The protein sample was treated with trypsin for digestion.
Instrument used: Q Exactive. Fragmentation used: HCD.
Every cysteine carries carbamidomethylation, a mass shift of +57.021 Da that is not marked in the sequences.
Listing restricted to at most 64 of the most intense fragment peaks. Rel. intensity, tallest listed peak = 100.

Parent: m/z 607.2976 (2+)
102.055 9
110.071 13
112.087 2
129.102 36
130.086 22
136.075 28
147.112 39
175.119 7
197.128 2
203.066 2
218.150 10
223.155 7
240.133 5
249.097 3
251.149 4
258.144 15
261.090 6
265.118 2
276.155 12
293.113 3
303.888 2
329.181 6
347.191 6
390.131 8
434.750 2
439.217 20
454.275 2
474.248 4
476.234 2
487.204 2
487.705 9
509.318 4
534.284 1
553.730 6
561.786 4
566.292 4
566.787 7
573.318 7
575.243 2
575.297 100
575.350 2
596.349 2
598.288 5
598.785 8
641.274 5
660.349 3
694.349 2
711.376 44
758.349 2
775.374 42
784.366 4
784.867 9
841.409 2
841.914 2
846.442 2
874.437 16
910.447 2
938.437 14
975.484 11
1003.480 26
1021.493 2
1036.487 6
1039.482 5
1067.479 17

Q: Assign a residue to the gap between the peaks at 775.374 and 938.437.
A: The residue mass of tyrosine (Y) is 163.063, which matches the gap of 163.063.

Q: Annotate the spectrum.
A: 147.112 [y1]; 276.155 [y2]; 439.217 [y3]; 641.274 [y5]; 910.447 [y8]; 474.248 [b4]; 573.318 [b5]; 660.349 [b6]; 775.374 [b7]; 938.437 [b8]; 1067.479 [b9]; 129.102 [y1-H2O]; 130.086 [y1-NH3]; 258.144 [y2-H2O]; 1039.482 [y9-H2O]; 509.318 [b5-CH4SO]; 596.349 [b6-CH4SO]; 711.376 [b7-CH4SO]; 758.349 [b7-NH3]; 874.437 [b8-CH4SO]; 1003.480 [b9-CH4SO]; 575.297 [p-CH4SO++]; 598.288 [p-H2O++]; 598.785 [p-NH3++]; 102.055 [E immonium]; 112.087 [R-NH3 immonium]; 136.075 [Y immonium]

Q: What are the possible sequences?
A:
* RM(+15.99)GIVSDYEK | 99%

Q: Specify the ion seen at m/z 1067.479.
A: mz=1067.479; ion=b9; description=the first 9 residues (RMGIVSDYE), charge 1+

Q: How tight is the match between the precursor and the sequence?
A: With a calculated m/z of 607.2977, the error comes to -0.2 ppm.